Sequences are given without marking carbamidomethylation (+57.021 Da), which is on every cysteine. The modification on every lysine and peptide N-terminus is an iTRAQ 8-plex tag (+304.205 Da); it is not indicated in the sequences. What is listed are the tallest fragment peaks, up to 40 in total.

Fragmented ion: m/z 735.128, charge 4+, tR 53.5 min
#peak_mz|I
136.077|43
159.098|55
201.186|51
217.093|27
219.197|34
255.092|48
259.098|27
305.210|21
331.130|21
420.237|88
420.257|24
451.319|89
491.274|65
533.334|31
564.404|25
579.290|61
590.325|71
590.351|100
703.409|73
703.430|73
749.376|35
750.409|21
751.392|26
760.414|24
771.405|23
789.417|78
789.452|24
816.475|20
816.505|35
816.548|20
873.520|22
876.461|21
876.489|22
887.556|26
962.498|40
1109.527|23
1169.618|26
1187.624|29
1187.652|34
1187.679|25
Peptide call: DAVLLASQDMSEWPTLSPLPSYGR 0.90
Elemental formula: C124[13C]7H205N32[15N]O41S | Theoretical neutral mass: 2936.4897 Da | Bond coverage: 10 of 23 | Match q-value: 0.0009 | Order not shown by the fragments: S7-W13, P14-L16, P18-L19, P20-R24
Labelled peaks:
579.29,y5
789.42,y7
876.46,y8
1187.65,y11
420.24,b1
491.27,b2
590.35,b3
703.43,b4
816.51,b5
887.56,b6
771.41,y7-H2O
1169.62,y11-H2O
1109.53,y20-NH3(2+)
136.08,Imm-Y

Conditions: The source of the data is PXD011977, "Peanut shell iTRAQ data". Biological source: Arachis hypogaea. Conditions of this sample: run type: fraction series; material: shell; extract: high-pH reversed-phase peptide fraction; itraq channels: mixed treatment conditions. Protease for the digest: trypsin. MS instrument: TripleTOF 5600.